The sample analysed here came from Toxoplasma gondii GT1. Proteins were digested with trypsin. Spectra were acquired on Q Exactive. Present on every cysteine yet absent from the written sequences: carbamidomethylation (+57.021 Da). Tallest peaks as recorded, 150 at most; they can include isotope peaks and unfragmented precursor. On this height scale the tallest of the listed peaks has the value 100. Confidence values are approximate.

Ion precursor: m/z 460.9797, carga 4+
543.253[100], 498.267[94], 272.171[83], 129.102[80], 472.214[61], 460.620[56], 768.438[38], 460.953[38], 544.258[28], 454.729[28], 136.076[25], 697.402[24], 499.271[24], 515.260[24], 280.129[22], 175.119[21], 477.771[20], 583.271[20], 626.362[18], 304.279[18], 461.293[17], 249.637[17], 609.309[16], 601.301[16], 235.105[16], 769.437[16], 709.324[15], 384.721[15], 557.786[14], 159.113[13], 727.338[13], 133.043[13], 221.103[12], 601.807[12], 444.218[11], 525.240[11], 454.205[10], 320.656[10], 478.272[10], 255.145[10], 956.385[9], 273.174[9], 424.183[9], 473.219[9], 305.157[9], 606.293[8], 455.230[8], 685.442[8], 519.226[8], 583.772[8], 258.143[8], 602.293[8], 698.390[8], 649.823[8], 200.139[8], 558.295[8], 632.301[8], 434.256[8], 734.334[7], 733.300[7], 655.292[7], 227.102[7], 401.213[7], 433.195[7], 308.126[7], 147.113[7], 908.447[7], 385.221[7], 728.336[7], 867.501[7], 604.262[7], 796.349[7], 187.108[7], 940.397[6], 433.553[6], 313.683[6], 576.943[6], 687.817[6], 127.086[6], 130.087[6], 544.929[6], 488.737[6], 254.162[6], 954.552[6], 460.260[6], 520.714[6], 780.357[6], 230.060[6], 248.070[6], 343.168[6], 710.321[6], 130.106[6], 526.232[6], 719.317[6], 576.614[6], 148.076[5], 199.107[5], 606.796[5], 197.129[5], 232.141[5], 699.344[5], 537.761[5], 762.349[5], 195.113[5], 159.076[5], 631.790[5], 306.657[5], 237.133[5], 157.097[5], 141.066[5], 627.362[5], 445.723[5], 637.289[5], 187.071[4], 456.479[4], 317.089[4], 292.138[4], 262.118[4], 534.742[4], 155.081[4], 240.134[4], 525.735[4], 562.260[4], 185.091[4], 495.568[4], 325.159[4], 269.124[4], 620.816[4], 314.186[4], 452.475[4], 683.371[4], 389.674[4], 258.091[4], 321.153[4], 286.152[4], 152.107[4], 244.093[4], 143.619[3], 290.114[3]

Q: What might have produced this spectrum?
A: ERGEAPSCSVAAKPEPR (99%)

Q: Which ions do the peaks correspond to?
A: 543.253 [b5]; 498.267 [y4]; 272.171 [y2]; 472.214 [b4]; 768.438 [y7]; 544.258 [b5 13C]; 697.402 [y6]; 499.271 [y4 13C]; 515.260 [a5]; 175.119 [y1]; 477.771 [y9^2+]; 626.362 [y5]; 249.637 [y4^2+]; 601.301 [y11^2+]; 769.437 [y7 13C]; 709.324 [b7-H2O]; 384.721 [y7^2+]; 557.786 [y10^2+]; 159.113 [internal SV-CO]; 727.338 [b7]; 133.043 [immonium C(cam)]; 601.807 [y11^2+ 13C]; 444.218 [a4]; 525.240 [b5-H2O]; 454.205 [b4-H2O]; 320.656 [b6^2+]; 478.272 [y9^2+ 13C]; 255.145 [y2-NH3]; 956.385 [b9-H2O]; 273.174 [y2 13C]; 473.219 [b4 13C]; 258.143 [internal SVA]; 649.823 [y12^2+]; 200.139 [internal AK]; 434.256 [y8^2+]; 227.102 [internal PE]; 401.213 [y3]; 385.221 [y7^2+ 13C]; 728.336 [b7 13C]; 867.501 [y8]; 187.108 [internal SV]; 433.553 [y12^3+]; 313.683 [y5^2+]; 254.162 [y2-H2O]; 230.060 [internal SC-H2O]; 248.070 [internal SC]; 343.168 [b3]; 710.321 [b7-H2O 13C]; 526.232 [b5-NH3]; 199.107 [internal PE-CO]; 699.344 [a7]; 159.076 [internal GE-CO]; 157.097 [internal PS-CO]; 627.362 [y5 13C]; 187.071 [internal GE]; 456.479 [p-H2O^4+]; 240.134 [internal SVA-H2O]; 185.091 [internal PS]; 325.159 [b3-H2O]; 269.124 [b2-NH3]; 314.186 [y5^2+ 13C]; 286.152 [b2]

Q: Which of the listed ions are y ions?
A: y1, y2, y3, y4, y5, y6, y7, y8, y9, y10, y11 and y12.